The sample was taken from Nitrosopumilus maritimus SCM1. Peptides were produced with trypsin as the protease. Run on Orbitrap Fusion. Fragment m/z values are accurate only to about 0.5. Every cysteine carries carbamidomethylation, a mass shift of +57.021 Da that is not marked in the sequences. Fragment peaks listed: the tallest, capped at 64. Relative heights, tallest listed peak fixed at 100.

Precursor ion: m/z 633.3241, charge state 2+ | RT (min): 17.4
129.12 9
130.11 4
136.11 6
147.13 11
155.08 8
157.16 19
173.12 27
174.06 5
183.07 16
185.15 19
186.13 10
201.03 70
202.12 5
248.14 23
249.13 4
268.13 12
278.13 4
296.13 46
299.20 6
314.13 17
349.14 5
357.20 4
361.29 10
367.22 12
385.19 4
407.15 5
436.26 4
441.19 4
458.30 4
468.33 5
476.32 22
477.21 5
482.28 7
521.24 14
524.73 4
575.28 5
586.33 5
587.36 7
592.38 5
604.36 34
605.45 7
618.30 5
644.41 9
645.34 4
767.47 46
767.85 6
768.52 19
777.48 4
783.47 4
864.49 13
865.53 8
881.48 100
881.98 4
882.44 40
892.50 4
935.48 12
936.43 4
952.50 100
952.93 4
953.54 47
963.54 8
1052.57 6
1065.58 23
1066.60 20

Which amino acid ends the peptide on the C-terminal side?
That is lysine (K).

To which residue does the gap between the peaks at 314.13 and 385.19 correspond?
The gap equals 71.06 and corresponds to alanine (A), which has a residue mass of 71.04.

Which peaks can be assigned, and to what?
y7: 881.48
y8: 952.50
b2: 201.03
y6: 767.47
b3-18: 296.13
y5: 604.36
a2: 173.12
y2: 248.14
y9: 1065.58
y4: 476.32
b3: 314.13
b2-18: 183.07
y7-17: 864.49
y8-17: 935.48
b4-18: 367.22
y1: 147.13
y3: 361.29
b6-18: 644.41
y1-18: 129.12
y7-17+i: 865.53
y5+i: 605.45
y5-17: 587.36
b5-17: 482.28
immonium Y: 136.11
y5-18: 586.33
y4+i: 477.21
a4: 357.20
y8-17+i: 936.43
b4: 385.19
y4-18: 458.30

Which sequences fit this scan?
* EALANYQDITK (very strong)